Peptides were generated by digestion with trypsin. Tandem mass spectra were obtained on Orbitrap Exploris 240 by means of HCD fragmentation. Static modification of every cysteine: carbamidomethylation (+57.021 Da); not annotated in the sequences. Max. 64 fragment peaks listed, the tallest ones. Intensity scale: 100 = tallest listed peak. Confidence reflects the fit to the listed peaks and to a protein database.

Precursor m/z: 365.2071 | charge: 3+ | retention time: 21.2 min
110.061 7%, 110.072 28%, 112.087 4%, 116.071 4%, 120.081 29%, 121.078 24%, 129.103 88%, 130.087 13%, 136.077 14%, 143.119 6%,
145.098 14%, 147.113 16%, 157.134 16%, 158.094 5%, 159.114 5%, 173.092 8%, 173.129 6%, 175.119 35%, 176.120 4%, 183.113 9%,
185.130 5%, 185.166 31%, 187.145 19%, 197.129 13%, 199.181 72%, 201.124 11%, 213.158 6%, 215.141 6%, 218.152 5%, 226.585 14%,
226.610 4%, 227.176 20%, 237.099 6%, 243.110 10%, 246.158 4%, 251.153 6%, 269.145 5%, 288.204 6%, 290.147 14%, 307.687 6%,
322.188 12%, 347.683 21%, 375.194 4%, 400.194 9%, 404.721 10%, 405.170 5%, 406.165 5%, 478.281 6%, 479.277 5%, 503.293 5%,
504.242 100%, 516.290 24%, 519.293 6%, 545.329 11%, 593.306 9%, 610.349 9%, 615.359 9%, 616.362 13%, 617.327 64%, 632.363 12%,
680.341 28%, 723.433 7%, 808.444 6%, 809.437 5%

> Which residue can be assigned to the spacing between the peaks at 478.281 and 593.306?
Gap of 115.025 observed, consistent with residue mass 115.027 for aspartate (D).

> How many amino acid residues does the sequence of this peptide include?
Residue count: 10.

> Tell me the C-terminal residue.
Arginine, symbol R.

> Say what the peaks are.
112.087 is R-NH3 immonium, 120.081 is F immonium, 145.098 is a2, 158.094 is y1-NH3, 173.092 is b2, 175.119 is y1, 251.153 is b5++, 322.188 is y2, 404.721 is y7++, 478.281 is y4, 593.306 is y5, 680.341 is y6

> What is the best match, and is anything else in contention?
ATLKSDGVFR, 99%

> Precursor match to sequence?
The error is +6.1 ppm, given a calculated m/z of 365.2049.